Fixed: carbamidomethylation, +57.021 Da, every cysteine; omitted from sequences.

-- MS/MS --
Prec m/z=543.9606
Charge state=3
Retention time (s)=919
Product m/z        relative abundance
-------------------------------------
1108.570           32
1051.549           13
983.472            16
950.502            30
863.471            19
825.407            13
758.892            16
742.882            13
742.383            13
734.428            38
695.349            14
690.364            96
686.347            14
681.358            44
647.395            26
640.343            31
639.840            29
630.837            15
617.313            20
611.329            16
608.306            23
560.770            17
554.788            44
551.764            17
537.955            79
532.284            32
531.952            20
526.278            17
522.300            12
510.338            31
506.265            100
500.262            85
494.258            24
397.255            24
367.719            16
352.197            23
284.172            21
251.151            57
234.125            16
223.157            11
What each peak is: 284.172 (y2 +HK), 397.255 (y3 +L), 510.338 (y4 +I), 647.395 (y5 +H), 734.428 (y6 +S), 367.719 (y6++), 863.471 (y7 +E), 950.502 (y8 +S), 1051.549 (y9 +T), 526.278 (y9++), 1108.570 (y10 +G), 554.788 (y10++), 611.329 (y11++ +I), 639.840 (y12++ +G), 690.364 (y13++ +T), 758.892 (y14++ +H), 506.265 (y14+++), 251.151 (b2 +IH), 352.197 (b3 +T), 522.300 (b5 +GI), 983.472 (b10), 560.770 (b11++ +H), 617.313 (b12++ +I), 742.383 (b14++ +LH), 630.837 (y12-H2O++), 681.358 (y13-H2O++), 551.764 (b11-H2O++), 608.306 (b12-H2O++), 223.157 (a2), 537.955 (precursor-H2O+++), 640.343 (y12++ 13C), 742.882 (b14++ 13C)
Sequence: IHTGIGTSESHILHK
Reliability: 0.99
Calculated mass: 1628.8635 Da
Explained intensity: 82%
Backbone bonds with an ion: 14 of 14

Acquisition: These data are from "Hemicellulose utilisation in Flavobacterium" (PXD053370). This sample is of Flavobacterium sp. F52 origin. The proteins were cleaved with trypsin. Spectra from Orbitrap Fusion.